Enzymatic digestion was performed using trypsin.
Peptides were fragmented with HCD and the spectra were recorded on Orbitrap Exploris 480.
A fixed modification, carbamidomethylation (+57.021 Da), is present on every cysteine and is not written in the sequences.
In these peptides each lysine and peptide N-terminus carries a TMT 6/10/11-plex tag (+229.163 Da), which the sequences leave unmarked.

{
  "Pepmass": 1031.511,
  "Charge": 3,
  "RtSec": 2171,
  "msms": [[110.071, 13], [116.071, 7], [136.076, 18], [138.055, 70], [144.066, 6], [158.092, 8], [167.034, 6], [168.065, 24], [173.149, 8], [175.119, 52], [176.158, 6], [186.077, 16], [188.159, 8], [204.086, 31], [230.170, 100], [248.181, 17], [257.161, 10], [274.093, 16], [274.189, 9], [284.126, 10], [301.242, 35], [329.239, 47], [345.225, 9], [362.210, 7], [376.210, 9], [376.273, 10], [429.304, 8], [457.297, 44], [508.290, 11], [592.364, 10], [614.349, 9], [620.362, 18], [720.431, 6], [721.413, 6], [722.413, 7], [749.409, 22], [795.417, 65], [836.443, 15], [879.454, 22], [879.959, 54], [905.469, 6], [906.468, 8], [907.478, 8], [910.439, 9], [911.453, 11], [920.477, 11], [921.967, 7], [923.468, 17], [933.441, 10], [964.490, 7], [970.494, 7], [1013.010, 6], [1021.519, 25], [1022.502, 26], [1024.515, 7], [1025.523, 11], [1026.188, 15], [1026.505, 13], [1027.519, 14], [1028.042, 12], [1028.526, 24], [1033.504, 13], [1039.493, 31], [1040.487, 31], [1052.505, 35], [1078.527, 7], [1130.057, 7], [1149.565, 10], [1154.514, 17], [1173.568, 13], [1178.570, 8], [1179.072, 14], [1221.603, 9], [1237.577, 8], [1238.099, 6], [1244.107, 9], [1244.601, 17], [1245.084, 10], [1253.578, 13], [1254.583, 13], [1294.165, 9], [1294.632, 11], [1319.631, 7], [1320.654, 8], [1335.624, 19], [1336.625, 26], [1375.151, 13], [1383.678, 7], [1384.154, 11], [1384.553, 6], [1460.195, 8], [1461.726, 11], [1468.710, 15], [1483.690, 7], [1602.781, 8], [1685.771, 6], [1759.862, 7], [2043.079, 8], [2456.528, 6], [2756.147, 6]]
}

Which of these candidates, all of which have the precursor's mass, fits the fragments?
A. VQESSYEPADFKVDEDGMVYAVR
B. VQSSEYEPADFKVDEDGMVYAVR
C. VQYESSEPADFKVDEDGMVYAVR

Answer: C
Totals of matched b and y ions: 18 for A, 18 for B and 21 for C.

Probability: 99%
Fragment annotation: 136.08 Y immonium; 158.09 y1-NH3; 175.12 y1; 230.17 intact tag; 257.16 y2-NH3; 274.19 y2; 284.13 int(PAD); 301.24 a1; 329.24 b1; 345.23 y3; 429.30 a2; 457.30 b2; 508.29 y4; 592.36 a3; 620.36 b3; 749.41 b4; 795.42 y7; 836.44 b5; 879.45 y13^2; 905.47 b6-H2O; 910.44 y8; 920.48 b12^2; 923.47 b6; 1024.52 a7; 1025.52 p-H2O^3; 1027.52 b14^2; 1039.49 y9; 1052.51 b7; 1149.57 b8; 1154.51 y10; 1253.58 y11; 1254.58 y11 isotope; 1335.62 b10; 1336.63 b10 isotope